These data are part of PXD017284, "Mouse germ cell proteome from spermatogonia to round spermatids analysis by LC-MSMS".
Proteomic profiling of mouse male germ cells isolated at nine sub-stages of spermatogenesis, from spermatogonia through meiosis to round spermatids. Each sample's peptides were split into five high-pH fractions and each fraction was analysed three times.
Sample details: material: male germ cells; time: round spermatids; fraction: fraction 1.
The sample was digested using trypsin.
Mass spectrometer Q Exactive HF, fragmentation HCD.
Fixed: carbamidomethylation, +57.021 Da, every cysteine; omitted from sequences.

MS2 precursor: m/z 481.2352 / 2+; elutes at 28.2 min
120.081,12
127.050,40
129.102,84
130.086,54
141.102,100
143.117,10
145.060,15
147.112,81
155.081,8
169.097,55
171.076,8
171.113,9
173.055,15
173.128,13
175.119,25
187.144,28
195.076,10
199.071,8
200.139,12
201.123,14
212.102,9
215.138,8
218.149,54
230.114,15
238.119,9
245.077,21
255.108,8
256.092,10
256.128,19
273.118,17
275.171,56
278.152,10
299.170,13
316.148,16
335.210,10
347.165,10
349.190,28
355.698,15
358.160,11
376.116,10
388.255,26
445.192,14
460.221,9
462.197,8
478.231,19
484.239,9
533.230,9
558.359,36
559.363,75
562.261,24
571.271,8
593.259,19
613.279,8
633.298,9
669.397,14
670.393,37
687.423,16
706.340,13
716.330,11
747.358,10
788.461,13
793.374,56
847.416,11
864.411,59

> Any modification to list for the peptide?
Negative.

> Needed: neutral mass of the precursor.
The expression (m/z − 1.00728) × 2 evaluates to 960.456 Da.

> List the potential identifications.
1) PASLDEMAK (high, 99%)

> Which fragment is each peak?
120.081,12 n/a
127.050,40 n/a
129.102,84 y1-H2O
130.086,54 y1-NH3
141.102,100 a2
143.117,10 n/a
145.060,15 n/a
147.112,81 y1
155.081,8 n/a
169.097,55 b2
171.076,8 n/a
171.113,9 n/a
173.055,15 n/a
173.128,13 n/a
175.119,25 n/a
187.144,28 n/a
195.076,10 n/a
199.071,8 n/a
200.139,12 y2-H2O
201.123,14 y2-NH3
212.102,9 n/a
215.138,8 n/a
218.149,54 y2
230.114,15 n/a
238.119,9 b3-H2O
245.077,21 internal DE
255.108,8 n/a
256.092,10 n/a
256.128,19 b3
273.118,17 n/a
275.171,56 n/a
278.152,10 n/a
299.170,13 n/a
316.148,16 internal SLD
335.210,10 n/a
347.165,10 n/a
349.190,28 y3
355.698,15 n/a
358.160,11 internal LDE
376.116,10 internal DEM
388.255,26 n/a
445.192,14 internal SLDE
460.221,9 y4-H2O
462.197,8 n/a
478.231,19 y4
484.239,9 b5
533.230,9 n/a
558.359,36 n/a
559.363,75 n/a
562.261,24 n/a
571.271,8 n/a
593.259,19 y5
613.279,8 b6
633.298,9 n/a
669.397,14 n/a
670.393,37 n/a
687.423,16 n/a
706.340,13 y6
716.330,11 n/a
747.358,10 n/a
788.461,13 n/a
793.374,56 y7
847.416,11 n/a
864.411,59 y8